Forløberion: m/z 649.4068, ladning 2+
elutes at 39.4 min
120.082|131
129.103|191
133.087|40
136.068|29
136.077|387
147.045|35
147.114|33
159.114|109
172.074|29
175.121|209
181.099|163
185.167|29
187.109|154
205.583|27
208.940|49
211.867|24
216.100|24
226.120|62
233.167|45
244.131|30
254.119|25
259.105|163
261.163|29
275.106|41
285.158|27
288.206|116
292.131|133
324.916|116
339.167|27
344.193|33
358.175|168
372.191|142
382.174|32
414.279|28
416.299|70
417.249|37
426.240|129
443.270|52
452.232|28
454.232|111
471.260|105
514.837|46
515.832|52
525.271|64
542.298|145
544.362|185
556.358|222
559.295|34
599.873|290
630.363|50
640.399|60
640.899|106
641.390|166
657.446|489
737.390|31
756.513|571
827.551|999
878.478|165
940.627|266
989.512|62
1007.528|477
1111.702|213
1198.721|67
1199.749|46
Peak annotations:
  175.121 y1 +R
  288.206 y2 +L
  416.299 y3 +K
  544.362 y4 +Q
  657.446 y5 +I
  756.513 y6 +V
  827.551 y7 +A
  414.279 y7++
  940.627 y8 +L
  1111.702 y10 +GN
  556.358 y10++
  1198.721 y11 +S
  599.873 y11++
  187.109 b2 +VS
  244.131 b3 +G
  358.175 b4 +N
  471.260 b5 +L
  542.298 b6 +A
  226.120 b3-H2O
  454.232 b5-NH3
  525.271 b6-NH3
  159.114 a2
  640.399 precursor-H2O++
  640.899 precursor-NH3++
  172.074 internal GN
  259.105 internal SGN
  285.158 internal GNL
  372.191 internal SGNL
Match: VSGNLAVIQKLR
Estimated confidence: 99%
Modified residues: none
Elemental formula: C57H104N18O16
Theoretical neutral mass: 1296.7878 Da
Mass error: +8.7 ppm
Share of listed intensity explained: 63%
Observed mass: 1296.799 Da
Order not shown by the fragments: none

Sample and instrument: The material is from Homo sapiens. Digest: trypsin. MS/MS fragmentation: HCD.